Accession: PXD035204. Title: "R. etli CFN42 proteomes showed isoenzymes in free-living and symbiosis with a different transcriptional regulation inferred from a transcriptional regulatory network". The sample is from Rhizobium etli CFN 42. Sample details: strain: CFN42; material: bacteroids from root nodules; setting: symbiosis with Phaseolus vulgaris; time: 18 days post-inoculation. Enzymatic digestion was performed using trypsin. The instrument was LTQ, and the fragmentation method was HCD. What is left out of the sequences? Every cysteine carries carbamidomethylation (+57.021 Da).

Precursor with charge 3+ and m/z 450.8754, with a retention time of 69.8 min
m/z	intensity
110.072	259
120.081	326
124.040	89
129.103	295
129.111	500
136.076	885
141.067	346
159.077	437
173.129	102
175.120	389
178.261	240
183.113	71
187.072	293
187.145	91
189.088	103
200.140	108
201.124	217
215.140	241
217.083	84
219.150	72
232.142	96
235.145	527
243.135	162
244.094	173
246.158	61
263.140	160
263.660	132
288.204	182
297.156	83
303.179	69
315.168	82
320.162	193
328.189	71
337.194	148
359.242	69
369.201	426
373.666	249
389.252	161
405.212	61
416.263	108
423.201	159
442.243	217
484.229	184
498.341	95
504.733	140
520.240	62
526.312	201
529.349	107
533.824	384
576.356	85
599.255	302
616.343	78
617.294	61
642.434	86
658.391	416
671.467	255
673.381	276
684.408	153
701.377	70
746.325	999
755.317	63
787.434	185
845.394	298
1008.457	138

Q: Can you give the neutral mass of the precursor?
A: Using (m/z − 1.00728) × 3, the mass is 1349.604 Da.

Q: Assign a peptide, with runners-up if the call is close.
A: GEGVYVFDDHGR
Certainty: 99%
Next best: none

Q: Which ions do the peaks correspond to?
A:
746.33  y6
136.08  imm. Y
235.15  internal VY-CO
159.08  a2
369.20  y3
175.12  y1
120.08  imm. F
599.26  y5
845.39  y7
187.07  b2
110.07  imm. H
373.67  y6 2+
320.16  internal GVY
484.23  y4
244.09  b3
263.14  internal VY
423.20  y7 2+
504.73  y8 2+
1008.46  y8
232.14  y2

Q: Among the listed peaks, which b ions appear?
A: b2 and b3.

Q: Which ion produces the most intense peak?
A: You are looking at y6 at m/z 746.325, which corresponds to the last 6 residues (FDDHGR), charge 1+.

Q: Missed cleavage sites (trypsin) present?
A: None.

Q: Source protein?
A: Adenosylmethionine-8-amino-7-oxononanoate aminotransferase protein (bioA, Q2KAL5), residues 39 to 50.